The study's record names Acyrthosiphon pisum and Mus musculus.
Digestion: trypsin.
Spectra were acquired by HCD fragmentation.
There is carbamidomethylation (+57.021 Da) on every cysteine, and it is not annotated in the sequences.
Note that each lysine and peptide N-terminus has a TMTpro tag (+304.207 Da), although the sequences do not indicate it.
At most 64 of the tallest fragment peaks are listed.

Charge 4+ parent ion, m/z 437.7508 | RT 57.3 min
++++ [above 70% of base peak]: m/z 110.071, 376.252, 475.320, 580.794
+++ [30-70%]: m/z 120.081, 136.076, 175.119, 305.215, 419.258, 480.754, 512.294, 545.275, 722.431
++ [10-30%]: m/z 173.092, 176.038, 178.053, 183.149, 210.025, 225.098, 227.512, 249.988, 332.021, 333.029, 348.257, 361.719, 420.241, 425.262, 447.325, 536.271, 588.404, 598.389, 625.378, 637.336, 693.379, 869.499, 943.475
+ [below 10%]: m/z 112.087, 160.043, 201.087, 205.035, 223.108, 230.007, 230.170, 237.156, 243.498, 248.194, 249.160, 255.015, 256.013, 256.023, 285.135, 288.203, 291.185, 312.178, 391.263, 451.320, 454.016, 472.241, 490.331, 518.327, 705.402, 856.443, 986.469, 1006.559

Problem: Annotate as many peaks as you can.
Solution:
- 175.119: y(1)+
- 312.178: y(2)+
- 425.262: y(3)+
- 291.185: y(4)++
- 480.754: y(7)++
- 545.275: y(8)++
- 580.794: y(9)++
- 637.336: y(10)++
- 376.252: b(1)+
- 475.320: b(2)+
- 588.404: b(3)+
- 693.379: y(5)-NH3+
- 856.443: y(6)-NH3+
- 943.475: y(7)-NH3+
- 472.241: y(7)-NH3++
- 536.271: y(8)-H2O++
- 348.257: a(1)+
- 447.325: a(2)+
- 173.092: int. AE-CO
- 201.087: int. AE
- 110.071: immonium H
- 112.087: immonium R-NH3
- 136.076: immonium Y
- 305.215: whole tag

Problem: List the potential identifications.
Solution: AVLAESYERIHR - probable, 85%; else AVIAESYERIHR - unlikely, 10%
The I/L forms fit the peaks equally well.

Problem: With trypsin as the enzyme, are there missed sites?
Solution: It contains 1, located after R9.

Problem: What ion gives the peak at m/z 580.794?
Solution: m/z 580.794 is assigned as y(9)++, that is, the last 9 residues (AESYERIHR), charge 2+.

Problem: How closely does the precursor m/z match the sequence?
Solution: The m/z should be 437.7498 in theory, so the error is +2.2 ppm.

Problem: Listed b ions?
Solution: b1, b2 and b3.